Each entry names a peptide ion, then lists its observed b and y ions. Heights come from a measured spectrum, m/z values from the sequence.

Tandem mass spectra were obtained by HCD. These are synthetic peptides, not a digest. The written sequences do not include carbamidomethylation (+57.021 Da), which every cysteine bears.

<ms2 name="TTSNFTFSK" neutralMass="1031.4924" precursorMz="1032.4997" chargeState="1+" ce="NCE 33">
<mz>147.113 203.103 234.145 290.135 381.213 404.178 482.261 551.246 629.329 652.294 743.372 799.362 830.404 886.394 931.452</mz>
<intensity>151 218 534 19 748 282 999 447 410 155 174 78 360 29 84</intensity>
<ann>"y1" "b2" "y2" "b3" "y3" "b4" "y4" "b5" "y5" "b6" "y6" "b7" "y7" "b8" "y8"</ann>
</ms2>

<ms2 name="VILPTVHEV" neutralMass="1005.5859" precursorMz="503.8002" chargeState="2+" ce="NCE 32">
<mz>118.086 213.160 326.244 341.182 384.188 397.724 483.256 524.344 584.304 681.357 794.441 907.525</mz>
<intensity>40 981 56 381 526 59 106 20 134 999 489 19</intensity>
<ann>"y1" "b2" "b3" "y6++" "y3" "y7++" "y4" "b5" "y5" "y6" "y7" "y8"</ann>
</ms2>

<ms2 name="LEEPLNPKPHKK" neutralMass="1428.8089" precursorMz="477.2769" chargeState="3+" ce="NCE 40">
<mz>147.113 243.134 275.208 367.737 372.177 412.267 424.759 469.229 481.301 509.319 529.827 594.348 637.414 658.870 734.467 848.510 961.594 1058.647</mz>
<intensity>249 599 349 122 42 155 199 30 82 999 470 65 113 29 838 310 106 93</intensity>
<ann>"y1" "b2" "y2" "y6++" "b3" "y3" "y7++" "b4" "y8++" "y4" "y9++" "y10++" "y5" "y11++" "y6" "y7" "y8" "y9"</ann>
</ms2>

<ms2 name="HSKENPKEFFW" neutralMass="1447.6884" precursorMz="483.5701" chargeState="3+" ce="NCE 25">
<mz>205.097 225.098 352.166 411.217 475.738 484.237 549.272 596.279 622.807 656.322</mz>
<intensity>422 38 58 19 55 176 177 46 999 23</intensity>
<ann>"y1" "b2" "y2" "b7++" "b8++" "y7++" "b9++" "b5" "b10++" "y10++"</ann>
</ms2>

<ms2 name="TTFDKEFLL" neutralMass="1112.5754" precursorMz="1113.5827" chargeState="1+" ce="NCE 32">
<mz>203.103 350.171 465.198 593.293 649.392 722.336 869.404 911.487 982.488</mz>
<intensity>260 50 250 219 164 999 571 71 326</intensity>
<ann>"b2" "b3" "b4" "b5" "y5" "b6" "b7" "y7" "b8"</ann>
</ms2>

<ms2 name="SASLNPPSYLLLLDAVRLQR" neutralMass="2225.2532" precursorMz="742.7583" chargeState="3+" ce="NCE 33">
<mz>159.076 175.119 246.108 303.178 359.193 371.738 416.262 429.251 473.235 485.793 542.335 570.288 572.363 598.877 655.419 736.951 742.468 780.467 828.993 857.495 877.520 934.541 970.579 991.083 1026.578 1034.599 1083.663 1196.747 1309.831 1656.979</mz>
<intensity>100 41 173 5 27 24 10 1 37 4 12 6 4 18 31 18 65 37 216 12 999 265 6 30 3 28 4 4 2 1</intensity>
<ann>"b2" "y1" "b3" "y2" "b4" "y6++" "y3" "y7++" "b5" "y8++" "y9++" "b6" "y4" "y10++" "y11++" "y12++" "y6" "y13++" "y14++" "y7" "y15++" "y16++" "y8" "y17++" "b19++" "y18++" "y9" "y10" "y11" "y14"</ann>
</ms2>

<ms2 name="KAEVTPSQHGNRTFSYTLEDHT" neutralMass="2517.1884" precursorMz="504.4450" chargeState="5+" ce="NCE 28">
<mz>120.066 129.066 200.139 257.124 265.153 307.643 329.182 372.151 428.250 501.194 529.298 547.609 601.964 614.278 631.622 635.646 653.337 663.973 715.326 770.855 820.911 839.384 946.930</mz>
<intensity>84 20 33 66 122 28 114 105 530 252 56 163 100 145 92 137 37 999 51 72 71 83 44</intensity>
<ann>"y1" "y2++" "b2" "y2" "b5++" "y5++" "b3" "y3" "b4" "y4" "b5" "b15+++" "b16+++" "y5" "y16+++" "b17+++" "b12++" "y17+++" "y6" "y13++" "b15++" "y14++" "y16++"</ann>
</ms2>